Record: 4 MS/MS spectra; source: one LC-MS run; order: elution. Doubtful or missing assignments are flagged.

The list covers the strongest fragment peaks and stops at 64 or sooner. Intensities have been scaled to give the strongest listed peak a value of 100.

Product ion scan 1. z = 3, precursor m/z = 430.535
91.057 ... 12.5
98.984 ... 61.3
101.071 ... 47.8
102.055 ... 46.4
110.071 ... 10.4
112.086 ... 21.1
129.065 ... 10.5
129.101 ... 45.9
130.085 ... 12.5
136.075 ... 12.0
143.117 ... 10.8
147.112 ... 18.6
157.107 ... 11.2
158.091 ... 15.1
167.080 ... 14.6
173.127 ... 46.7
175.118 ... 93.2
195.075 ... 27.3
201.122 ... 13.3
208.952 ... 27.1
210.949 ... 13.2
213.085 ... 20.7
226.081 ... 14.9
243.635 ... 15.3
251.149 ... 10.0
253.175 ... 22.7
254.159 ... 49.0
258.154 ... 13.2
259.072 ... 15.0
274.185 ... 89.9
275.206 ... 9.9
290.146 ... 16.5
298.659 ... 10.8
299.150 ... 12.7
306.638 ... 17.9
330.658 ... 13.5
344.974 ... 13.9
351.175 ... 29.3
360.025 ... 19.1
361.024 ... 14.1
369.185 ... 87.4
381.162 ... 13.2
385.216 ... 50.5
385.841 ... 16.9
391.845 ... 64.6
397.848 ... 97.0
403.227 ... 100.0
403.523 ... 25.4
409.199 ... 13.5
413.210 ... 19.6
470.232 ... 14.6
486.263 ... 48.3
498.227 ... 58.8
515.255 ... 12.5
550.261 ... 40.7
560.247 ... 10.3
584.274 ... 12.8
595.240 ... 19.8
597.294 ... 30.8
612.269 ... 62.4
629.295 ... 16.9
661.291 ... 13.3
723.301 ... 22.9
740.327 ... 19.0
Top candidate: RTYEQHNGLDG, possible, 45%
Marked peaks:
91.057 ... 12.5 "?"
98.984 ... 61.3 "?"
101.071 ... 47.8 "imm(Q)"
102.055 ... 46.4 "imm(E)"
110.071 ... 10.4 "imm(H)"
112.086 ... 21.1 "imm(R-17)"
129.065 ... 10.5 "?"
129.101 ... 45.9 "?"
130.085 ... 12.5 "?"
136.075 ... 12.0 "imm(Y)"
143.117 ... 10.8 "?"
147.112 ... 18.6 "?"
157.107 ... 11.2 "?"
158.091 ... 15.1 "?"
167.080 ... 14.6 "?"
173.127 ... 46.7 "?"
175.118 ... 93.2 "?"
195.075 ... 27.3 "?"
201.122 ... 13.3 "?"
208.952 ... 27.1 "?"
210.949 ... 13.2 "?"
213.085 ... 20.7 "?"
226.081 ... 14.9 "?"
243.635 ... 15.3 "?"
251.149 ... 10.0 "?"
253.175 ... 22.7 "?"
254.159 ... 49.0 "?"
258.154 ... 13.2 "b2"
259.072 ... 15.0 "?"
274.185 ... 89.9 "?"
275.206 ... 9.9 "?"
290.146 ... 16.5 "?"
298.659 ... 10.8 "?"
299.150 ... 12.7 "?"
306.638 ... 17.9 "y6^2"
330.658 ... 13.5 "b5-18^2"
344.974 ... 13.9 "?"
351.175 ... 29.3 "?"
360.025 ... 19.1 "?"
361.024 ... 14.1 "?"
369.185 ... 87.4 "?"
381.162 ... 13.2 "?"
385.216 ... 50.5 "?"
385.841 ... 16.9 "?"
391.845 ... 64.6 "?"
397.848 ... 97.0 "?"
403.227 ... 100.0 "?"
403.523 ... 25.4 "?"
409.199 ... 13.5 "?"
413.210 ... 19.6 "?"
470.232 ... 14.6 "?"
486.263 ... 48.3 "?"
498.227 ... 58.8 "?"
515.255 ... 12.5 "?"
550.261 ... 40.7 "b4"
560.247 ... 10.3 "?"
584.274 ... 12.8 "?"
595.240 ... 19.8 "y6-17"
597.294 ... 30.8 "?"
612.269 ... 62.4 "y6"
629.295 ... 16.9 "?"
661.291 ... 13.3 "b5-17"
723.301 ... 22.9 "y7-17"
740.327 ... 19.0 "y7"

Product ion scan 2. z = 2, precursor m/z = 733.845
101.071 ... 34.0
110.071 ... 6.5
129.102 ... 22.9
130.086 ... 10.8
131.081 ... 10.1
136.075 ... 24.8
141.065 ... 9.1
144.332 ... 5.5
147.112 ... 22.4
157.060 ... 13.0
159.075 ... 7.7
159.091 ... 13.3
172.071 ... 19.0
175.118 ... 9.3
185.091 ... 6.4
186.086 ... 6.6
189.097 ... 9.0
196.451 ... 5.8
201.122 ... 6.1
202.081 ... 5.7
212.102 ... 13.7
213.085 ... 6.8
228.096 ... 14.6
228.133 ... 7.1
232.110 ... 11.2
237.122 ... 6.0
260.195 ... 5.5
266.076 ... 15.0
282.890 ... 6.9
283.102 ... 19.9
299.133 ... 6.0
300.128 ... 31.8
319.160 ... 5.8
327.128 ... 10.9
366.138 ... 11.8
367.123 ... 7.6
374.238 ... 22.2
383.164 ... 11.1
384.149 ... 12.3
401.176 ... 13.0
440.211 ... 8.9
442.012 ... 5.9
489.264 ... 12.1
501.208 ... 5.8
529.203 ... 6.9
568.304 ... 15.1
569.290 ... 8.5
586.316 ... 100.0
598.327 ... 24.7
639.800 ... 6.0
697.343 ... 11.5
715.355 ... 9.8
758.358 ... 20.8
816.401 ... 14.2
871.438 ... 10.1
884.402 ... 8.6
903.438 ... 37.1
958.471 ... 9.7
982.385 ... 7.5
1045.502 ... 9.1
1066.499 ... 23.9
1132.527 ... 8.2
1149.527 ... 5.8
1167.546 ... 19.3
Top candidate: NGQTYSTEPN(deam)NLK, probable, 90%; or NGQTYSTEPNN(deam)LK, unlikely, 10%
Marked peaks (best match):
101.071 ... 34.0 "imm(Q)"
110.071 ... 6.5 "?"
129.102 ... 22.9 "y1-18"
130.086 ... 10.8 "y1-17"
131.081 ... 10.1 "?"
136.075 ... 24.8 "imm(Y)"
141.065 ... 9.1 "?"
144.332 ... 5.5 "?"
147.112 ... 22.4 "y1"
157.060 ... 13.0 "?"
159.075 ... 7.7 "?"
159.091 ... 13.3 "?"
172.071 ... 19.0 "b2"
175.118 ... 9.3 "?"
185.091 ... 6.4 "internal PN(deam)-28"
186.086 ... 6.6 "internal GQ"
189.097 ... 9.0 "?"
196.451 ... 5.8 "?"
201.122 ... 6.1 "?"
202.081 ... 5.7 "?"
212.102 ... 13.7 "?"
213.085 ... 6.8 "internal PN(deam)"
228.096 ... 14.6 "?"
228.133 ... 7.1 "internal NL"
232.110 ... 11.2 "?"
237.122 ... 6.0 "?"
260.195 ... 5.5 "y2"
266.076 ... 15.0 "?"
282.890 ... 6.9 "?"
283.102 ... 19.9 "b3-17"
299.133 ... 6.0 "?"
300.128 ... 31.8 "b3"
319.160 ... 5.8 "?"
327.128 ... 10.9 "internal PN(deam)N"
366.138 ... 11.8 "?"
367.123 ... 7.6 "?"
374.238 ... 22.2 "y3"
383.164 ... 11.1 "b4-18"
384.149 ... 12.3 "b4-17"
401.176 ... 13.0 "b4"
440.211 ... 8.9 "internal PN(deam)NL"
442.012 ... 5.9 "?"
489.264 ... 12.1 "y4"
501.208 ... 5.8 "?"
529.203 ... 6.9 "?"
568.304 ... 15.1 "?"
569.290 ... 8.5 "y5-17"
586.316 ... 100.0 "y5"
598.327 ... 24.7 "?"
639.800 ... 6.0 "?"
697.343 ... 11.5 "y6-18"
715.355 ... 9.8 "y6"
758.358 ... 20.8 "?"
816.401 ... 14.2 "y7"
871.438 ... 10.1 "?"
884.402 ... 8.6 "?"
903.438 ... 37.1 "y8"
958.471 ... 9.7 "?"
982.385 ... 7.5 "?"
1045.502 ... 9.1 "?"
1066.499 ... 23.9 "y9"
1132.527 ... 8.2 "?"
1149.527 ... 5.8 "y10-18"
1167.546 ... 19.3 "y10"

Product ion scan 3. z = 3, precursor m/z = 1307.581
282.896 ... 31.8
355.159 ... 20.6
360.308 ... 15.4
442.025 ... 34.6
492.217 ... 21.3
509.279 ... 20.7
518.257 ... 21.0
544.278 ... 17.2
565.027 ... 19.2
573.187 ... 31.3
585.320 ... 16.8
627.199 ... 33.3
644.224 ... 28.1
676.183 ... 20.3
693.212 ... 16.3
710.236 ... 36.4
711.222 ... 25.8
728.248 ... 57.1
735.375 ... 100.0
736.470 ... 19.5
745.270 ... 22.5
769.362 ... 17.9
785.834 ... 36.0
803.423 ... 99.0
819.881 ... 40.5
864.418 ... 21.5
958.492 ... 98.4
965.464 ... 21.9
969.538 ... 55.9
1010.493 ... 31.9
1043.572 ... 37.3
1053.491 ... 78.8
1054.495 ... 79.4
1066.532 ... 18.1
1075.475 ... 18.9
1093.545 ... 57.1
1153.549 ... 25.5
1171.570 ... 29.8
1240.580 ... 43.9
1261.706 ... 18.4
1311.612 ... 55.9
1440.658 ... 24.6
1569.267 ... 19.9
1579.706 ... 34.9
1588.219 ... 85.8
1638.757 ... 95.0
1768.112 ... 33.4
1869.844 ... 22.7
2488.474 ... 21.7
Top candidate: NDDNNATPAEGGTTTTTTTTSTEPTEASSTTEPEQHPK with an M+1 precursor, probable, 90%
Marked peaks:
282.896 ... 31.8 "?"
355.159 ... 20.6 "internal PEQ"
360.308 ... 15.4 "?"
442.025 ... 34.6 "?"
492.217 ... 21.3 "internal PEQH"
509.279 ... 20.7 "y4"
518.257 ... 21.0 "?"
544.278 ... 17.2 "?"
565.027 ... 19.2 "?"
573.187 ... 31.3 "b5"
585.320 ... 16.8 "?"
627.199 ... 33.3 "b6-17"
644.224 ... 28.1 "b6"
676.183 ... 20.3 "?"
693.212 ... 16.3 "?"
710.236 ... 36.4 "?"
711.222 ... 25.8 "?"
728.248 ... 57.1 "b7-17"
735.375 ... 100.0 "y6"
736.470 ... 19.5 "?"
745.270 ... 22.5 "b7"
769.362 ... 17.9 "?"
785.834 ... 36.0 "?"
803.423 ... 99.0 "?"
819.881 ... 40.5 "y15^2"
864.418 ... 21.5 "y7"
958.492 ... 98.4 "?"
965.464 ... 21.9 "y8"
969.538 ... 55.9 "?"
1010.493 ... 31.9 "?"
1043.572 ... 37.3 "?"
1053.491 ... 78.8 "?"
1054.495 ... 79.4 "?"
1066.532 ... 18.1 "?"
1075.475 ... 18.9 "?"
1093.545 ... 57.1 "?"
1153.549 ... 25.5 "y10"
1171.570 ... 29.8 "?"
1240.580 ... 43.9 "y11"
1261.706 ... 18.4 "?"
1311.612 ... 55.9 "y12"
1440.658 ... 24.6 "y13"
1569.267 ... 19.9 "?"
1579.706 ... 34.9 "y31-17^2"
1588.219 ... 85.8 "y31^2"
1638.757 ... 95.0 "y15"
1768.112 ... 33.4 "?"
1869.844 ... 22.7 "?"
2488.474 ... 21.7 "?"

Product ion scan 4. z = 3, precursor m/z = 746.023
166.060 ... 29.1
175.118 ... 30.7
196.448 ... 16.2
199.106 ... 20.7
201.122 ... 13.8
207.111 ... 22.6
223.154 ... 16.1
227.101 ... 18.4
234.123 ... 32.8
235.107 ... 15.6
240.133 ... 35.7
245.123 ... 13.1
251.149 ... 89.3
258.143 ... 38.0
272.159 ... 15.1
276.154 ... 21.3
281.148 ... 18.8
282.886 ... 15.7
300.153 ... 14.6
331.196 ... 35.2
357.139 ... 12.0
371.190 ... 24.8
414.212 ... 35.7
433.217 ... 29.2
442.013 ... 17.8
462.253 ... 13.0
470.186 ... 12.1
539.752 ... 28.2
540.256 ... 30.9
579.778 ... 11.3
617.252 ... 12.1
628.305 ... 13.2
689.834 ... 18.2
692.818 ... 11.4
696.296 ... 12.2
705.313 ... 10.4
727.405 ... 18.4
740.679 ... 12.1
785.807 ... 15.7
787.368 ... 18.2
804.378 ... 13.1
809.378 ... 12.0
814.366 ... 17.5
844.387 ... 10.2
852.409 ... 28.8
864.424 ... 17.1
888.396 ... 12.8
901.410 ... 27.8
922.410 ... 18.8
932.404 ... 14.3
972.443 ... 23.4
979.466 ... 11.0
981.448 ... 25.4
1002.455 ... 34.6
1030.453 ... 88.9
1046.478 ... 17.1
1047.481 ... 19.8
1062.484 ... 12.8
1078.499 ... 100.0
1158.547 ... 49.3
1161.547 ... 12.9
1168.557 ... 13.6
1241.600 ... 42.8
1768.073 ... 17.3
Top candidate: FERPAGEGGEKPEGGEFSVEK, confident, 99%
Marked peaks:
166.060 ... 29.1 "?"
175.118 ... 30.7 "?"
196.448 ... 16.2 "?"
199.106 ... 20.7 "?"
201.122 ... 13.8 "?"
207.111 ... 22.6 "?"
223.154 ... 16.1 "?"
227.101 ... 18.4 "?"
234.123 ... 32.8 "?"
235.107 ... 15.6 "?"
240.133 ... 35.7 "?"
245.123 ... 13.1 "?"
251.149 ... 89.3 "?"
258.143 ... 38.0 "y2-18"
272.159 ... 15.1 "?"
276.154 ... 21.3 "y2"
281.148 ... 18.8 "?"
282.886 ... 15.7 "?"
300.153 ... 14.6 "?"
331.196 ... 35.2 "?"
357.139 ... 12.0 "?"
371.190 ... 24.8 "?"
414.212 ... 35.7 "?"
433.217 ... 29.2 "b3"
442.013 ... 17.8 "?"
462.253 ... 13.0 "y4"
470.186 ... 12.1 "internal PEGGE"
539.752 ... 28.2 "y10^2"
540.256 ... 30.9 "y10^2 M+1"
579.778 ... 11.3 "b11^2"
617.252 ... 12.1 "internal PEGGEF"
628.305 ... 13.2 "b12^2"
689.834 ... 18.2 "?"
692.818 ... 11.4 "b13^2"
696.296 ... 12.2 "?"
705.313 ... 10.4 "?"
727.405 ... 18.4 "?"
740.679 ... 12.1 "?"
785.807 ... 15.7 "?"
787.368 ... 18.2 "b7"
804.378 ... 13.1 "?"
809.378 ... 12.0 "?"
814.366 ... 17.5 "b16^2"
844.387 ... 10.2 "b8"
852.409 ... 28.8 "y8"
864.424 ... 17.1 "?"
888.396 ... 12.8 "?"
901.410 ... 27.8 "b9"
922.410 ... 18.8 "b18-18^2"
932.404 ... 14.3 "?"
972.443 ... 23.4 "b19-17^2"
979.466 ... 11.0 "?"
981.448 ... 25.4 "y9"
1002.455 ... 34.6 "a10"
1030.453 ... 88.9 "b10"
1046.478 ... 17.1 "?"
1047.481 ... 19.8 "?"
1062.484 ... 12.8 "?"
1078.499 ... 100.0 "y10"
1158.547 ... 49.3 "b11"
1161.547 ... 12.9 "?"
1168.557 ... 13.6 "?"
1241.600 ... 42.8 "?"
1768.073 ... 17.3 "?"

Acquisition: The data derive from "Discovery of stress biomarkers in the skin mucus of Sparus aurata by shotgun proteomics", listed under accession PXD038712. The sample comes from Sparus aurata. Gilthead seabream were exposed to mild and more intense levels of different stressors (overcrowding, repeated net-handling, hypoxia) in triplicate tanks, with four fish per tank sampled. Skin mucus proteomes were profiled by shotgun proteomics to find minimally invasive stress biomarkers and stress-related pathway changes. The sample: material: skin mucus; treatment: hypoxia. The peptides come from proteins digested with trypsin. The instrument in this experiment was Q Exactive.